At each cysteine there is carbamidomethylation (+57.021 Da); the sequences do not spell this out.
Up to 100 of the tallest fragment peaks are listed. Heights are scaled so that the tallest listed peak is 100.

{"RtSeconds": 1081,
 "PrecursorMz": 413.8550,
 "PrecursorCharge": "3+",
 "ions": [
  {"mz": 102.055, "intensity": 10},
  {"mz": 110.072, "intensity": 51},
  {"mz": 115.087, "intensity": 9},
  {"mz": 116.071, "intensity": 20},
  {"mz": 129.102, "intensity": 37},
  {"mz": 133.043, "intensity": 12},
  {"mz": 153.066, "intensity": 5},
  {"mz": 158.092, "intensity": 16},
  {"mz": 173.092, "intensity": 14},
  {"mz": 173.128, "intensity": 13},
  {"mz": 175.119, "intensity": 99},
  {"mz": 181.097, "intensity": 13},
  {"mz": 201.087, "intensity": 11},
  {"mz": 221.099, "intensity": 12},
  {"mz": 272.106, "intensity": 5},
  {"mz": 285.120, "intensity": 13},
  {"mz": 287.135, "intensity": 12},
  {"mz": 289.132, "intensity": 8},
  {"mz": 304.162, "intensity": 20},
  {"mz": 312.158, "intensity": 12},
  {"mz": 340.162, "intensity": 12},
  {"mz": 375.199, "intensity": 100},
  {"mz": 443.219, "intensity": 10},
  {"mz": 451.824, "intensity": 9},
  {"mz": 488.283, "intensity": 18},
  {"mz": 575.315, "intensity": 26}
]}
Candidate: KCCTDSLAER
Reliability: very high
PTMs: only the fixed ones | Formula: C47H82N16O19S2 | Monoisotopic mass: 1238.5384 Da | Error: +3.9 ppm | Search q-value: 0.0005 | Source protein: Albumin (ALB, P35747) | Species: Equus caballus | Cleavage: one end was not made by the enzyme | Stretches of unproven order: K1-C2, C3-D5
Peak assignments: 175.12 [y1] | 304.16 [y2] | 375.20 [y3] | 488.28 [y4] | 575.32 [y5] | 289.13 [b2] | 158.09 [y1-NH3] | 287.14 [y2-NH3] | 272.11 [b2-NH3] | 173.09 [internal AE-CO] | 201.09 [internal AE] | 102.06 [imm E] | 133.04 [imm C(cam)]

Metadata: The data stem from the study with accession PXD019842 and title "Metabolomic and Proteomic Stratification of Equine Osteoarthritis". Taxon: Equus caballus. Conditions of this sample: material: synovial fluid; extract: native (no depletion). Digestion protease: trypsin. The spectra were recorded on Q Exactive.